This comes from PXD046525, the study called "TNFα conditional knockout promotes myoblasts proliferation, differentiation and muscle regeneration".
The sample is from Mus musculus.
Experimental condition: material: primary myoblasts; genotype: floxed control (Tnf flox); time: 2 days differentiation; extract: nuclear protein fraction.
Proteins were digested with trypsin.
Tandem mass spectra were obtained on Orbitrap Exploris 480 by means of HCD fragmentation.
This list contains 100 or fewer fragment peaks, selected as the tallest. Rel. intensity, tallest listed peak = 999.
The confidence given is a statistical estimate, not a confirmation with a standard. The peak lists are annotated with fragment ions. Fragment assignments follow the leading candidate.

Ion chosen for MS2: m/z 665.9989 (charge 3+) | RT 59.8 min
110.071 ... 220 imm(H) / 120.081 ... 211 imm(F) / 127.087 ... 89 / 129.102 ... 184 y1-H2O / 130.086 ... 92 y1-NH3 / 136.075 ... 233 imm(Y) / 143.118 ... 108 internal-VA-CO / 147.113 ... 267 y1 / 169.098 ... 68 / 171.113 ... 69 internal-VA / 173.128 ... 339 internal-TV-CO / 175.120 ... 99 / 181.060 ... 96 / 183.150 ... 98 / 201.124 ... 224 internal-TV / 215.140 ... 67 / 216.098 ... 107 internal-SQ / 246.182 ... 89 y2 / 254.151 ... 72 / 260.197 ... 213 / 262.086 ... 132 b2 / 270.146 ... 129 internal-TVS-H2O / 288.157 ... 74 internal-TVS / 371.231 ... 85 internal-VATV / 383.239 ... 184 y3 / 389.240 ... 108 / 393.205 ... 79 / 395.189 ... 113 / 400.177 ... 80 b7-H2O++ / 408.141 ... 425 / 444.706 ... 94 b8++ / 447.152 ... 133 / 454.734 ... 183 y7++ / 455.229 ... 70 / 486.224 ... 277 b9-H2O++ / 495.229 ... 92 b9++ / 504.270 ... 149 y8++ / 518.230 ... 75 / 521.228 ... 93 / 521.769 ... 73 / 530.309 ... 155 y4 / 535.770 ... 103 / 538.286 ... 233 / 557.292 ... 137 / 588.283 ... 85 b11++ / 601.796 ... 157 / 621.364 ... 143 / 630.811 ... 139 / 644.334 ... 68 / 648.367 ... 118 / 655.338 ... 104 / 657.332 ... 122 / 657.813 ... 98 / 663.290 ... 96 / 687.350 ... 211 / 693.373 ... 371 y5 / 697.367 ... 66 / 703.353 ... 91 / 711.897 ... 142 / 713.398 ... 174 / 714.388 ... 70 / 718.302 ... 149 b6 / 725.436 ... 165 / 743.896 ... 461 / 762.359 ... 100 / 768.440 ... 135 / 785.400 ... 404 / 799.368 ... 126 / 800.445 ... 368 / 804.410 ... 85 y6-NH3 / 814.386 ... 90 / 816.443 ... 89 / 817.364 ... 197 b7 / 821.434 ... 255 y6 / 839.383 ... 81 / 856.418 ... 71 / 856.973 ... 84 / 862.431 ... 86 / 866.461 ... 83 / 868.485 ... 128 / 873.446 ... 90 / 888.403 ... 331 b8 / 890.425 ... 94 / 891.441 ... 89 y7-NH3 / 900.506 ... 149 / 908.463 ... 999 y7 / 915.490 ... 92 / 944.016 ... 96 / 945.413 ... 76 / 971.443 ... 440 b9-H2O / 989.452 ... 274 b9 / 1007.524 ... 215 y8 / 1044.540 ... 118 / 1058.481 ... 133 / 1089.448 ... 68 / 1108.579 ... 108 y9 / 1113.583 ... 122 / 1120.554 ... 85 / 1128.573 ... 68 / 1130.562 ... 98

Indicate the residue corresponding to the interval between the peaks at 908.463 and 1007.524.
Delta = 99.061; match: valine (V) (residue mass 99.068).

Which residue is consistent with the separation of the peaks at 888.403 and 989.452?
A residue mass of 101.048, that of threonine (T), matches the observed gap of 101.049.

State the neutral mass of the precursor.
Subtract 1.00728 from the m/z and multiply the result by 3: 1994.975 Da.

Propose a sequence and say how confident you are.
NM(ox)FHATVATVSQYFHVK
Confidence: 99%

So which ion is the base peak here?
The peak at m/z 908.463 is y7: the last 7 residues (SQYFHVK), charge 1+.

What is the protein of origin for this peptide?
Myeloid cell nuclear differentiation antigen-like protein (Mndal, D0QMC3), residues 337 to 353 (not unique: other genes encoding it, 3).

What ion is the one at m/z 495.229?
It is b9++ at m/z 495.229: the first 9 residues (NMFHATVAT), charge 2+.

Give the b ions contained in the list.
b2, b6, b7, b8, b9 and b11.